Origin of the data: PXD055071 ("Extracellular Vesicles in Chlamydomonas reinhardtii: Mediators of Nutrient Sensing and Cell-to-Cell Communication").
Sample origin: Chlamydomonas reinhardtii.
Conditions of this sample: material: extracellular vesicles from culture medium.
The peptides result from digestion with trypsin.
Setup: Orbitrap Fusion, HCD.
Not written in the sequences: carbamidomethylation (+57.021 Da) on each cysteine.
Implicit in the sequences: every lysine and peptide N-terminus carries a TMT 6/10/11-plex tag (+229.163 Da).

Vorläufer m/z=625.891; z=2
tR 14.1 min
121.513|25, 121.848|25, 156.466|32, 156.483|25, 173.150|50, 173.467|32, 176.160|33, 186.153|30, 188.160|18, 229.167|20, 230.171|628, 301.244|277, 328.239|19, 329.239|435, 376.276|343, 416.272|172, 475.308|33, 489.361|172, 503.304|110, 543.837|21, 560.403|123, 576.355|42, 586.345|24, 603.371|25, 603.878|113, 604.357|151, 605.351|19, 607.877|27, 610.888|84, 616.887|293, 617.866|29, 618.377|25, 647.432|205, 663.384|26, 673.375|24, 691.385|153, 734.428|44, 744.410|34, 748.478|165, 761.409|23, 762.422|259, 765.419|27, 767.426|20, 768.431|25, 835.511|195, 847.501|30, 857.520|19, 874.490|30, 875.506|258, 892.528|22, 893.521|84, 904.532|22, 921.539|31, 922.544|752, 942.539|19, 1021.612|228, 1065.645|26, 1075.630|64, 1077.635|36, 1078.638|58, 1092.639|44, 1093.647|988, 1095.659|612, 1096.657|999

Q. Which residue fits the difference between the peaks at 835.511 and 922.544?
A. Observed 87.033, residue mass 87.032, matched to serine (S).

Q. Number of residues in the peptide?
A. Number of residues: 8.

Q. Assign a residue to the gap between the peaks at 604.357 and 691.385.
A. The step is 87.028; serine (S) has residue mass 87.032 and matches it.

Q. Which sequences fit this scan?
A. VSSTSALK (prob. 0.99)

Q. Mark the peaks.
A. intact tag (230.17), a1+ (301.24), b1+ (329.24), y1+ (376.28), b2+ (416.27), a3+ (475.31), y2+ (489.36), b3+ (503.30), y3+ (560.40), a4+ (576.36), b4-H2O+ (586.35), b4+ (604.36), precursor-H2O++ (616.89), y4+ (647.43), b5-H2O+ (673.38), b5+ (691.39), a6+ (734.43), b6-H2O+ (744.41), y5+ (748.48), b6+ (762.42), y6+ (835.51), b7+ (875.51), y7-H2O+ (904.53), y7+ (922.54)